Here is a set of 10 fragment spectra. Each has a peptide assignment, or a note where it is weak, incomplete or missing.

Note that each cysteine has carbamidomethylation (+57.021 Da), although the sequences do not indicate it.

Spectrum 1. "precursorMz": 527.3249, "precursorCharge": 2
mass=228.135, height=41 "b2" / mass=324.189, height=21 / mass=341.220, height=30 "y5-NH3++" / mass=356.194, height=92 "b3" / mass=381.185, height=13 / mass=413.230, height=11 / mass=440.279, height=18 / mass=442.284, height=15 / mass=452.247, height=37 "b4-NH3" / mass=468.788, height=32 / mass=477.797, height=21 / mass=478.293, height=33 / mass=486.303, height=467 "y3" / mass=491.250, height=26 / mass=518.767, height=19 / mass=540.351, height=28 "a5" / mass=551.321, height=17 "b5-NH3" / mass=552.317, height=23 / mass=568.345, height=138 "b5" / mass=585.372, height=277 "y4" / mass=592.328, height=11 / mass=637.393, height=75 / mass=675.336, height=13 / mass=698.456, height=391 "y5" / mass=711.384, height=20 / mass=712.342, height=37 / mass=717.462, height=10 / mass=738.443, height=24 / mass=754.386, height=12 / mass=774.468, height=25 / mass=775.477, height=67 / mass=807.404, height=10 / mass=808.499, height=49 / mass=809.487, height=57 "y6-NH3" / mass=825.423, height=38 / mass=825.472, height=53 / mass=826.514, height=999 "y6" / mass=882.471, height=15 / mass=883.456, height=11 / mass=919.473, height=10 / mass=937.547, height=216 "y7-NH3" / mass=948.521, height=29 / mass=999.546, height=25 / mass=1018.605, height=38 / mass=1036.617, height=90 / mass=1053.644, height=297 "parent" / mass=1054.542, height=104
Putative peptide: VQQLVPK(hib)R 90%

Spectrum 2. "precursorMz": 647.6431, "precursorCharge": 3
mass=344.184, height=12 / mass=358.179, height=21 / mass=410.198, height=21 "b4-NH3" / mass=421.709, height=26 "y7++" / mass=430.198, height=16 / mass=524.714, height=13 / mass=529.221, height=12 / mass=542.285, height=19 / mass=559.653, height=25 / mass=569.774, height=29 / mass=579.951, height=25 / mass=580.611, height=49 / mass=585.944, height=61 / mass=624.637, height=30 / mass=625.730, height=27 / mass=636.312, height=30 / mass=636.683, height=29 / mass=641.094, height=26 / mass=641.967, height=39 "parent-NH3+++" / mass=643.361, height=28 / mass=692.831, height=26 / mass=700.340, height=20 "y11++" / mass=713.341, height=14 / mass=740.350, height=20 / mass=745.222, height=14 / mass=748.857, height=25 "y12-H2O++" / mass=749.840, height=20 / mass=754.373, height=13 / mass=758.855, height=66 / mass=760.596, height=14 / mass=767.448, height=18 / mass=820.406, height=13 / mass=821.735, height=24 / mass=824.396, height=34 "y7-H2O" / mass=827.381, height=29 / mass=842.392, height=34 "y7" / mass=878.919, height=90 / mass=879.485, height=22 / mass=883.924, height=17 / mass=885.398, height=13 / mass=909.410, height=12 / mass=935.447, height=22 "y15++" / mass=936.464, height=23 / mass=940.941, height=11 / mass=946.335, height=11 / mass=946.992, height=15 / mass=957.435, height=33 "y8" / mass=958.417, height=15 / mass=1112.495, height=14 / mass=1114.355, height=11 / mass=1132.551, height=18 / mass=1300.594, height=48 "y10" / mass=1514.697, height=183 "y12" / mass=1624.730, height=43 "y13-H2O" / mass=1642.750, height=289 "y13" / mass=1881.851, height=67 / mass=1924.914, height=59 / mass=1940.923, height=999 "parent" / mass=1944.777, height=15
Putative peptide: ANIQDVEK(hib)DEDGKEHK 40%

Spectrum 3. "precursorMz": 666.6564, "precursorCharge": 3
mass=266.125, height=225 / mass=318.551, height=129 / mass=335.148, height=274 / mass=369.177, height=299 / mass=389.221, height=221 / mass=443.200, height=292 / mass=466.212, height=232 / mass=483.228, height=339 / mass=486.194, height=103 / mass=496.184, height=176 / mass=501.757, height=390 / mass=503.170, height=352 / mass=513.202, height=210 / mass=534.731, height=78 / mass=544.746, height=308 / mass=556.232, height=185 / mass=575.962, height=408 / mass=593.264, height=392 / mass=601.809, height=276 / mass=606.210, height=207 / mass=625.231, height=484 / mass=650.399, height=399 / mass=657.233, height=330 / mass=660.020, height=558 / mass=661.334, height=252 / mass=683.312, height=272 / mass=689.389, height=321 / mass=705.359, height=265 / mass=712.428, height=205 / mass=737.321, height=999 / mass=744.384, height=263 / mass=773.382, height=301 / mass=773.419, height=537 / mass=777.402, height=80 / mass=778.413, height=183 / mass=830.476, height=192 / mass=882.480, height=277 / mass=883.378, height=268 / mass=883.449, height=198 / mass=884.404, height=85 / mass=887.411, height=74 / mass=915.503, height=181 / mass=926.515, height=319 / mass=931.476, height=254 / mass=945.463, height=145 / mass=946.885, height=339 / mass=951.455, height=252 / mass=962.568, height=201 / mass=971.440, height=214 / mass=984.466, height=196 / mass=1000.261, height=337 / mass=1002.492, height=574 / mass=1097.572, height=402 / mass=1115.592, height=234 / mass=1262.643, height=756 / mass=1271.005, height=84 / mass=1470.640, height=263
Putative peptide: unidentified

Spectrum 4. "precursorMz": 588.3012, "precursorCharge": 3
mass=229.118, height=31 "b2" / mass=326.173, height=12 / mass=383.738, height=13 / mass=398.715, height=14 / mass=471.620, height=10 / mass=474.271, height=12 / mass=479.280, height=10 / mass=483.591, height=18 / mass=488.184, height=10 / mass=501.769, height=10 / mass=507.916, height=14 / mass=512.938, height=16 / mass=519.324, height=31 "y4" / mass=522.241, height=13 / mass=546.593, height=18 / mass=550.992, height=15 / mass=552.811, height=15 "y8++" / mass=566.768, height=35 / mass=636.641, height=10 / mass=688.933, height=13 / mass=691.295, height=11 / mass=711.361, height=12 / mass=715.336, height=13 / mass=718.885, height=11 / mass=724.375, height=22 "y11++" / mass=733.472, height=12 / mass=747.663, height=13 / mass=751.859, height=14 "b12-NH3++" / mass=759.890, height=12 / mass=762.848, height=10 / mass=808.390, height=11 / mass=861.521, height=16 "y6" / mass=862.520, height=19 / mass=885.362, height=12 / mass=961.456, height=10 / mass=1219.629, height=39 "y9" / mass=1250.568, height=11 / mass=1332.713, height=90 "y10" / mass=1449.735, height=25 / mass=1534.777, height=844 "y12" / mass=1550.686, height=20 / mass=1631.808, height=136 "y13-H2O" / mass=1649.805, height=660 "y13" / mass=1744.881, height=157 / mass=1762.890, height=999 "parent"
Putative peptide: IDSDLDNEQK(hib)FKPK 75%; or IDSDLDNEQKFK(hib)PK 10%

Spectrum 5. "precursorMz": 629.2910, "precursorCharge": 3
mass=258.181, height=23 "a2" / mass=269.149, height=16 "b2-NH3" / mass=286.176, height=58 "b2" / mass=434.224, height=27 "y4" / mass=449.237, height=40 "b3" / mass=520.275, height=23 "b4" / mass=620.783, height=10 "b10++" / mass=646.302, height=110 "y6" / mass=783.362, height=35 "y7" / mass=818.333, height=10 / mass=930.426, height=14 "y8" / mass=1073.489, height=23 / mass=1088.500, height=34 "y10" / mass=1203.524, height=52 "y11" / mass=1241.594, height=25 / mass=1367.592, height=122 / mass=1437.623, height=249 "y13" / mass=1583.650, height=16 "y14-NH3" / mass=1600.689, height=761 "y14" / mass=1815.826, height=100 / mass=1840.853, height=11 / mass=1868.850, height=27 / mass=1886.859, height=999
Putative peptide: AK(hib)YAYDSAFHPDTGEK 90%

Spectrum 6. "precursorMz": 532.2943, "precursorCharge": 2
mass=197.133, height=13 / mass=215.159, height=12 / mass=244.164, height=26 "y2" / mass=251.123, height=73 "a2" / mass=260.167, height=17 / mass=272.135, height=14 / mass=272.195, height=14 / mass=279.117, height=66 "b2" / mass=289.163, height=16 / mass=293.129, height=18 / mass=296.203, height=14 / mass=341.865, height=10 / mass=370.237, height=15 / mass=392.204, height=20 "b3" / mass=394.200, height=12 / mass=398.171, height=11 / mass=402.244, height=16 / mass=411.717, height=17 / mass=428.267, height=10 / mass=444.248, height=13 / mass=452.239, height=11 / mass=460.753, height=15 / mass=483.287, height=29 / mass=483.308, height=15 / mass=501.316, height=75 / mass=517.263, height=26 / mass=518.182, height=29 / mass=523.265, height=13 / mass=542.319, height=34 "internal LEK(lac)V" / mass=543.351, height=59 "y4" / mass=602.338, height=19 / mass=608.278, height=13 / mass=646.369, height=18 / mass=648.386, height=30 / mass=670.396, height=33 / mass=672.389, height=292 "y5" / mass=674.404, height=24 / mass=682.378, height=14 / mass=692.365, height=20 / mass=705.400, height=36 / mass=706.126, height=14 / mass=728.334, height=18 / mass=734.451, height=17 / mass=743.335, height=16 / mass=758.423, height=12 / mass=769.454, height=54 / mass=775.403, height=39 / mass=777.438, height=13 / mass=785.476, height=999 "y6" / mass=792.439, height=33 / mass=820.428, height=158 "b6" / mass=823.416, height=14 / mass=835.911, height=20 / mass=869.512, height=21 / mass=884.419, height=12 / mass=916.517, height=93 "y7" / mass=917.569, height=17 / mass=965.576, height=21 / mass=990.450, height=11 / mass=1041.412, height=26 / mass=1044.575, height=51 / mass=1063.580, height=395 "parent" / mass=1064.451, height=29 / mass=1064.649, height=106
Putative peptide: FMLEK(lac)VPK 90%

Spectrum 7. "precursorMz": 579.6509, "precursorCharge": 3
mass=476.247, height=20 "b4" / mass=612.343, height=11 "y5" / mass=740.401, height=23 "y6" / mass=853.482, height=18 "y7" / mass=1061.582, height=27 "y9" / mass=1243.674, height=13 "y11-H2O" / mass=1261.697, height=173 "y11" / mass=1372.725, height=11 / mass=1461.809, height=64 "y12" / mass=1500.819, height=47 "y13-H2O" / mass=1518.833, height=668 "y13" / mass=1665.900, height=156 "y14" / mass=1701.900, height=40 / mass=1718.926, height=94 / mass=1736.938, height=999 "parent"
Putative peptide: AFGK(lac)TVAHIQTVQHK 90%

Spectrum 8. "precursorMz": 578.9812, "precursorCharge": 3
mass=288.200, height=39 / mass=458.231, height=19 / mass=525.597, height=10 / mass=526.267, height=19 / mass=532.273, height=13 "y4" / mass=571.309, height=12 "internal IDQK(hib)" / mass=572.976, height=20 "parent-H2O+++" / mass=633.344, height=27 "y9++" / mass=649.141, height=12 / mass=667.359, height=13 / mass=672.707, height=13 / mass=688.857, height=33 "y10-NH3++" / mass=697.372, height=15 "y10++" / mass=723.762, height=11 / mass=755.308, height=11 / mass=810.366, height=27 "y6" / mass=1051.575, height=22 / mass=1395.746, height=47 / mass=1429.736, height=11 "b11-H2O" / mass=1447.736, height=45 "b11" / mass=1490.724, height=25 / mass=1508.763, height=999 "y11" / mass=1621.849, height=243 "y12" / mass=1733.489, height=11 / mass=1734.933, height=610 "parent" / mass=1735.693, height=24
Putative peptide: LIDQK(hib)LKDYEDLR 85%

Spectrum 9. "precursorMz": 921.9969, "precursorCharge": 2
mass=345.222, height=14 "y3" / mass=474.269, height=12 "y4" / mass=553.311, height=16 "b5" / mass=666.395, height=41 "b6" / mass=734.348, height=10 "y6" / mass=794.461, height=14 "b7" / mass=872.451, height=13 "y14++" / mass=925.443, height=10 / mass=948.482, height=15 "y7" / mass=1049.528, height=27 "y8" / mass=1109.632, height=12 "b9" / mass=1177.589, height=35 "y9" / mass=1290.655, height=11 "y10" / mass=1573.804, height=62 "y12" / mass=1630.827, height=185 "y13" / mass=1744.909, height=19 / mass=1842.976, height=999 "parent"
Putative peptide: VIGPWIQTK(hib)MEEIGR 90%

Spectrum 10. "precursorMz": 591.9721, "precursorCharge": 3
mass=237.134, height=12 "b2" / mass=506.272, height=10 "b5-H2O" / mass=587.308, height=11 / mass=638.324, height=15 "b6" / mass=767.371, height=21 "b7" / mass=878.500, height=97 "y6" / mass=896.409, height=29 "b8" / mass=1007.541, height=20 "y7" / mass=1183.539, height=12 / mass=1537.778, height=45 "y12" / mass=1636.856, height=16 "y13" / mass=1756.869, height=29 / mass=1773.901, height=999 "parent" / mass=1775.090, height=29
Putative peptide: HVVSTNEEPEK(hib)YKK 20%; or HVVSTNEEPEKYK(hib)K 20%

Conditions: Taxon: Mus musculus. Kidney tissue ground in liquid nitrogen and lysed in 8 M urea with deacetylase inhibitors (NAM, TSA). Proteins reduced with DTT, alkylated with iodoacetamide and digested with trypsin. Lactyl-lysine peptides enriched, analysed by LC-MS/MS on a timsTOF Pro. Proteins were cut into peptides with trypsin. The peptides were measured on timsTOF Pro. The software merged each recognised isotope cluster into one peak at charge 1.